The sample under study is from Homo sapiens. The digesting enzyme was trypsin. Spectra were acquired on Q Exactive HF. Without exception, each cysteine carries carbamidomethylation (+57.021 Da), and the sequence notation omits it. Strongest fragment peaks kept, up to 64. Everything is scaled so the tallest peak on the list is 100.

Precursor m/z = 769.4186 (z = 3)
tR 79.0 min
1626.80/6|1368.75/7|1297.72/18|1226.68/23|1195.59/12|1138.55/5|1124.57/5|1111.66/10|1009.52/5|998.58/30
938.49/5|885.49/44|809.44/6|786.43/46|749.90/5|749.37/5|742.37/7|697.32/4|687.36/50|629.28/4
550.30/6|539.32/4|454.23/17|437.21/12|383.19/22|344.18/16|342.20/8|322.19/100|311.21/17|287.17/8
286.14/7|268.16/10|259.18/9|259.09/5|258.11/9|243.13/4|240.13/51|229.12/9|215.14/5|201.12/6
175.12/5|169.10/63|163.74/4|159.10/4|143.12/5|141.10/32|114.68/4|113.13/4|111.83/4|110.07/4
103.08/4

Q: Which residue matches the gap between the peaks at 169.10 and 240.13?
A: The gap comes to 71.03. The residue that fits is alanine (A), residue mass 71.04.

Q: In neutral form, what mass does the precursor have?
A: (m/z − 1.00728) × 3 = 2305.234 Da.

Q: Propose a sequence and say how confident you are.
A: APAVDLLEEAADLLVVHLDFR
Certainty: 99%

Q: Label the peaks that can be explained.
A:
ion	m/z
y1	175.12
y2	322.19
y3	437.21
y4	550.30
y5	687.36
y5^2	344.18
y6	786.43
y7	885.49
y8	998.58
y9	1111.66
y10	1226.68
y11	1297.72
y12	1368.75
b2	169.10
b3	240.13
b5	454.23
b8	809.44
b9	938.49
b10	1009.52
b12	1195.59
a2	141.10
int. DL-28	201.12
int. LE-28	215.14
int. DL	229.12
int. LE	243.13
int. AAD	258.11
int. EE	259.09
int. PAV	268.16
int. AVD	286.14
int. DLL	342.20
int. PAVD	383.19
imm. H	110.07

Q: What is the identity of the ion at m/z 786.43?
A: At m/z 786.43: y6, corresponding to the last 6 residues (VHLDFR), charge 1+.

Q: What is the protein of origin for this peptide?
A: Peroxisome assembly protein 26 (PEX26, Q7Z412), residues 32 to 52.

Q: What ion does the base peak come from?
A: Assignment for m/z 322.19: y2, i.e. the last 2 residues (FR), charge 1+.